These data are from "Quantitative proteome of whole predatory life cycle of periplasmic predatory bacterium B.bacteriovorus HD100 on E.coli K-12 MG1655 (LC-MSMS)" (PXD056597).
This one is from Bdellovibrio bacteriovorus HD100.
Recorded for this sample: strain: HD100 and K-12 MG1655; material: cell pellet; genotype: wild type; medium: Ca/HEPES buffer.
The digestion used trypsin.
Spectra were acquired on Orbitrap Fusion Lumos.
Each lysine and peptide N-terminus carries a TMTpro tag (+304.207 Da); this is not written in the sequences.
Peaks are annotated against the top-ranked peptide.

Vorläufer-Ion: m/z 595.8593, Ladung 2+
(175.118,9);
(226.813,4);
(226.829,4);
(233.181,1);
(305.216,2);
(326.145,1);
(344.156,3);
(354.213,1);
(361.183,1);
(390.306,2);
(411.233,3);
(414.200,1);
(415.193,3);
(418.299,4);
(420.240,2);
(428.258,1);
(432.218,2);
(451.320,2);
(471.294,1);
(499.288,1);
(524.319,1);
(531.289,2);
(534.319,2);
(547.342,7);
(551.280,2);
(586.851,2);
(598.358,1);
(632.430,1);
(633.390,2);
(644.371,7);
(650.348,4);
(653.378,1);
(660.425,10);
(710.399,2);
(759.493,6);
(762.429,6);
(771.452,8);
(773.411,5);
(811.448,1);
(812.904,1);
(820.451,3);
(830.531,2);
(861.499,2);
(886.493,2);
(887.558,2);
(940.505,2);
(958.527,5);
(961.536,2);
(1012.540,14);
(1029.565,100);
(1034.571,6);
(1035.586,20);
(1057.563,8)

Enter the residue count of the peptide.
Length: 8 residues.

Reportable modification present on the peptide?
The answer is no.

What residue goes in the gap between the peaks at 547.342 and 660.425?
The separation is 113.083, consistent with leucine or isoleucine (L/I) at residue mass 113.084.

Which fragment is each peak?
y1 +R at 175.118, y3 +GE at 361.183, y4 +A at 432.218, y5 +V at 531.289, y6 +I at 644.371, y7 +E at 773.411, b1 +L at 418.299, b2 +E at 547.342, b3 +I at 660.425, b4 +V at 759.493, b5 +A at 830.531, b6 +G at 887.558, y3-NH3 at 344.156, y4-NH3 at 415.193, a1 at 390.306, a3 at 632.430, prec-H2O++ at 586.851, cleaved tag at 305.216

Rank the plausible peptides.
LEIVAGER
Probability correct: 99%
Likely interfering peptide: DMVIGPVR, 2+, precursor 595.85. Ions: y4 at 428.258, b2 at 551.280, b3 at 650.348, y7 at 771.452, b5 at 820.451